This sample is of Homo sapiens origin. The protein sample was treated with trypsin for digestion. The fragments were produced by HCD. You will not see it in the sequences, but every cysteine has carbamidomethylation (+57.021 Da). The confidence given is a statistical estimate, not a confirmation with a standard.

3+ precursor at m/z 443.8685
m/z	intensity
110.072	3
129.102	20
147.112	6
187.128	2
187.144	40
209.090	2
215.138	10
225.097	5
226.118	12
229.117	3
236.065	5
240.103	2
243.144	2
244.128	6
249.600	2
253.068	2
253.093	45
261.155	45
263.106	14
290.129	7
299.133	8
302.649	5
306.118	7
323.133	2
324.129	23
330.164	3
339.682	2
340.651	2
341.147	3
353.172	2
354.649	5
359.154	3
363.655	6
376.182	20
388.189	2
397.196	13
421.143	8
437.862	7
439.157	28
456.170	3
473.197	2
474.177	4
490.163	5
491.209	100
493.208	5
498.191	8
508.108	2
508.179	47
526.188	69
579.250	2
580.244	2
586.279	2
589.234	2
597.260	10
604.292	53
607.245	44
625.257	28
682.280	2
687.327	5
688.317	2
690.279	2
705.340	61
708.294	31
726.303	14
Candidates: {"DHADSVTIDDNK": "99%"}
Modifications: none | Molecular formula: C53H84N16O24 | Calculated monoisotopic mass: 1328.5844 Da | Mass error: -0.6 ppm | Intensity explained: 88% | Protein: Kinesin-like protein KIF6 (KIF6, Q6ZMV9) | Order not fixed by the main ion series: D1-H2
Assigned peaks: 491.209 [y4]; 526.188 [b5]; 705.340 [y6]; 604.292 [y5]; 508.179 [b5-H2O]; 261.155 [y2]; 253.093 [b2]; 607.245 [b6-H2O]; 187.144 [internal TI-CO]; 708.294 [b7-H2O]; 439.157 [b4]; 625.257 [b6]; 324.129 [b3]; 376.182 [y3]; 129.102 [y1-H2O]; 726.303 [b7]; 215.138 [internal TI]; 597.260 [a6]; 421.143 [b4-H2O]; 498.191 [a5]; 306.118 [b3-H2O]; 437.862 [prec-H2O+++]; 244.128 [y2-NH3]; 363.655 [b7++]; 147.112 [y1]; 225.097 [a2]; 687.327 [y6-H2O]; 302.649 [y5++]; 354.649 [b7-H2O++]; 330.164 [internal TID]; 110.072 [imm H]; 229.117 [internal ID]; 359.154 [y3-NH3]; 353.172 [y6++]; 473.197 [y4-H2O]; 586.279 [y5-H2O]; 243.144 [y2-H2O]; 688.317 [y6-NH3]